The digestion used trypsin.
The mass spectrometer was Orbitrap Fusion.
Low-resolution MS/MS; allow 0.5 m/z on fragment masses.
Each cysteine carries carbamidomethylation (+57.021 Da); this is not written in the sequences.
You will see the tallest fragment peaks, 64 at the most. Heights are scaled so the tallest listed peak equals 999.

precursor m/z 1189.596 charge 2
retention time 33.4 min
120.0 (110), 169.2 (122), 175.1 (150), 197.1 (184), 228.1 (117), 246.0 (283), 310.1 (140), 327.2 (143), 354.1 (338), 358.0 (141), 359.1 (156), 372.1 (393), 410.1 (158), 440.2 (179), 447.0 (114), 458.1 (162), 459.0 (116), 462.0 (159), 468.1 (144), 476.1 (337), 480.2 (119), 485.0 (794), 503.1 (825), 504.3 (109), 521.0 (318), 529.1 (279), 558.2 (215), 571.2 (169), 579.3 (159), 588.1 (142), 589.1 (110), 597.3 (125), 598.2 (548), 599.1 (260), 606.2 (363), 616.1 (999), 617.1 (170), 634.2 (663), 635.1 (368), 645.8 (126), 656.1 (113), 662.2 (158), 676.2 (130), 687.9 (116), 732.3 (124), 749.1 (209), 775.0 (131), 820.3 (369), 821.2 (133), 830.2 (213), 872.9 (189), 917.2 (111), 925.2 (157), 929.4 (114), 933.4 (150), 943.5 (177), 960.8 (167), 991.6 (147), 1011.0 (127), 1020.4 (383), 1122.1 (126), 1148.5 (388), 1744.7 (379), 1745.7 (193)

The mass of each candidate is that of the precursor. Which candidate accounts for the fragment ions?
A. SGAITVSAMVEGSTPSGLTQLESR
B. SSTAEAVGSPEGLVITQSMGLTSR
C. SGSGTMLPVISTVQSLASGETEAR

The answer is SGSGTMLPVISTVQSLASGETEAR, option C.

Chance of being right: 0.99
Peak identities:
* 175.1 = y1
* 228.1 = y2-H2O
* 246.0 = y2
* 358.0 = y3-NH3
* 372.1 = b5-H2O
* 458.1 = y4-H2O
* 476.1 = y4
* 503.1 = b6-H2O
* 521.0 = b6
* 588.1 = y5-NH3
* 606.2 = a7
* 616.1 = b7-H2O
* 617.1 = b7-H2O iso1
* 634.2 = b7
* 662.2 = y6
* 749.1 = y7
* 775.0 = y15^2
* 820.3 = y8
* 821.2 = y8 iso1
* 830.2 = b9
* 872.9 = y17^2
* 925.2 = b10-H2O
* 929.4 = y18^2
* 933.4 = y9
* 943.5 = b10
* 1020.4 = y10
* 1148.5 = y11
* 1744.7 = y17
* 1745.7 = y17 iso1